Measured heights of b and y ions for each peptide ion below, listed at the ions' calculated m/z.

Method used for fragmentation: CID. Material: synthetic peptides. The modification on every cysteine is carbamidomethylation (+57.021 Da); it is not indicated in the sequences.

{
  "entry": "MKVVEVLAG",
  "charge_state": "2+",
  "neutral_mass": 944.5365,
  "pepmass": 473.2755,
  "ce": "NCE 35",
  "mz_array": [870.512,814.503,799.475,686.408,686.391,587.340,587.322,488.271,458.280,435.760,407.755,400.241,359.229,359.211,294.165,260.160,260.143,147.076],
  "intensity_array": [1,2,39,31,31,19,19,21,31,100,1,11,15,15,1,18,18,8],
  "assignment": ["b8","y8","b7","y7","b6","y6","b5","y5","b4","b8^2+","y8^2+","b7^2+","y4","b3","b5^2+","y3","b2","y2"]
}

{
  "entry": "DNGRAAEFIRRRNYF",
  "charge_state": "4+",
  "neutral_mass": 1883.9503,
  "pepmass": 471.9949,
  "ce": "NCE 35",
  "mz_array": [1130.570,974.469,885.469,861.385,828.448,799.937,755.395,721.890,721.886,714.317,686.368,650.849,599.294,590.648,586.328,585.274,565.789,552.634,533.627,519.610,514.237,512.794,487.738,481.596,481.593,457.914,456.252,434.235,431.196,429.562,391.221,378.201,342.198,329.150,304.503,300.150,293.141,287.099,252.470,230.077,222.104,166.086],
  "intensity_array": [1,1,1,1,1,1,1,1,1,17,2,5,7,13,10,26,5,51,4,3,5,5,7,13,13,16,10,6,56,2,100,4,22,2,1,1,1,1,1,2,1,4],
  "assignment": ["b10","b9","y14^2+","b8","y13^2+","y12^2+","y5","b12^2+","y11^2+","b7","y10^2+","y9^2+","y4","y14^3+","y8^2+","b6","b10^2+","y13^3+","y12^3+","b13^3+","b5","y7^2+","b9^2+","b12^3+","y11^3+","y10^3+","y6^2+","y9^3+","b8^2+","b11^3+","y8^3+","y5^2+","y7^3+","y2","y6^3+","y4^2+","b6^2+","b3","y5^3+","b2","b4^2+","y1"]
}

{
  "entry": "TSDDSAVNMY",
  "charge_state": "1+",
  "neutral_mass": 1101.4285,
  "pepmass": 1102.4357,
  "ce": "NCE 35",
  "mz_array": [1001.388,921.362,914.356,799.329,790.321,684.302,676.278,597.270,577.210,526.233,506.173,427.165,419.141,313.122],
  "intensity_array": [1,100,2,3,16,4,36,4,9,4,3,3,5,1],
  "assignment": ["y9","b9","y8","y7","b8","y6","b7","y5","b6","y4","b5","y3","b4","y2"]
}

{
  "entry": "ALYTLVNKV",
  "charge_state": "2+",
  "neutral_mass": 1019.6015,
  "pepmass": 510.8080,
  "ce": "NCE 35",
  "mz_array": [903.530,836.488,775.435,673.424,661.392,572.377,562.324,475.289,459.293,452.269,449.239,418.747,360.224,348.192,246.181,230.150,185.128],
  "intensity_array": [47,46,12,25,31,10,34,1,38,100,9,22,16,12,4,1,14],
  "assignment": ["b8","y7","b7","y6","b6","y5","b5","y8^2+","y4","b8^2+","b4","y7^2+","y3","b3","y2","y4^2+","b2"]
}

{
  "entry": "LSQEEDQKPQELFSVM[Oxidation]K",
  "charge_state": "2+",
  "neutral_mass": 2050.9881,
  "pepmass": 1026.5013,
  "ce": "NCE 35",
  "mz_array": [1905.890,1758.854,1723.821,1659.786,1594.778,1572.754,1465.736,1425.686,1350.709,1312.602,1222.650,1183.559,1094.555,1055.500,969.959,958.448,953.449,926.443,879.931,869.444,862.414,830.397,830.353,797.893,786.881,740.401,733.371,713.346,702.294,675.858,656.804,627.317,611.829,592.283,587.267,528.254,499.255,480.249,458.225,393.217,329.182,294.148],
  "intensity_array": [2,18,2,7,5,20,13,16,54,13,17,6,100,2,14,29,6,10,4,6,9,19,19,4,2,13,2,2,29,2,1,13,1,1,5,1,1,11,5,2,2,2],
  "assignment": ["b16","b15","y14","b14","y13","b13","y12","b12","y11","b11","y10","b10","y9","b9","y16^2+","b8","b16^2+","y15^2+","b15^2+","y7","y14^2+","b14^2+","b7","y13^2+","b13^2+","y6","y12^2+","b12^2+","b6","y11^2+","b11^2+","y5","y10^2+","b10^2+","b5","b9^2+","y8^2+","y4","b4","y3","b3","y2"]
}